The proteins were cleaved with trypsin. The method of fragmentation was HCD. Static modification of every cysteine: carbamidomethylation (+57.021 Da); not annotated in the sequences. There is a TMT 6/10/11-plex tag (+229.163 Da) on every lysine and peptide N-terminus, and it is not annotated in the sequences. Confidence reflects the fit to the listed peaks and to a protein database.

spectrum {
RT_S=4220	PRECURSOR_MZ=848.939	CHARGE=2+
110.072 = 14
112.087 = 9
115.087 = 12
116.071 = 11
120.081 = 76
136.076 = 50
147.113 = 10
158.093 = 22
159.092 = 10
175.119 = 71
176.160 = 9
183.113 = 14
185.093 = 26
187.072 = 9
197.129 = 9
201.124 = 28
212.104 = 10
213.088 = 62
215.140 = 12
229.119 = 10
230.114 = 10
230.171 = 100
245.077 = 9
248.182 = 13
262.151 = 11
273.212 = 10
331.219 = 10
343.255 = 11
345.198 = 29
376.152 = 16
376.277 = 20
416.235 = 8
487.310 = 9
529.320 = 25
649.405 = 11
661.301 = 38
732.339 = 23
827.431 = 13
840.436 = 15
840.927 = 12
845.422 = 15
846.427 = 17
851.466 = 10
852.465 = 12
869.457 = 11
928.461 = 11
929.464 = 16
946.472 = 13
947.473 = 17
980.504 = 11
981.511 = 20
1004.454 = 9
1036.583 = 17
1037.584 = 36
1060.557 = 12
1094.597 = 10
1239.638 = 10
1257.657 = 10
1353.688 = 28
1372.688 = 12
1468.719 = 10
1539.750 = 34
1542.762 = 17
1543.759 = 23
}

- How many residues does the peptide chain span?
  A total of 13 residues.

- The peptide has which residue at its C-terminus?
  Arginine (R).

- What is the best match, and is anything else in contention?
  1. DNSDALTLFQTSR (confident)

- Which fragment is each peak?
  y1 at 175.12 | y2 at 262.15 | y7 at 852.47 | y9 at 1036.58 | b1 at 345.20 | b4 at 661.30 | b5 at 732.34 | b6 at 845.42 | b7 at 946.47 | y1-NH3 at 158.09 | b7-H2O at 928.46 | precursor-NH3^2 at 840.44 | R-NH3 immonium at 112.09 | F immonium at 120.08 | intact tag at 230.17

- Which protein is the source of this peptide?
  Probable cytochrome P450 12d1 distal, mitochondrial (Cyp12d1-d, Q7KR10), residues 227 to 239; number of other genes with the same peptide: 1.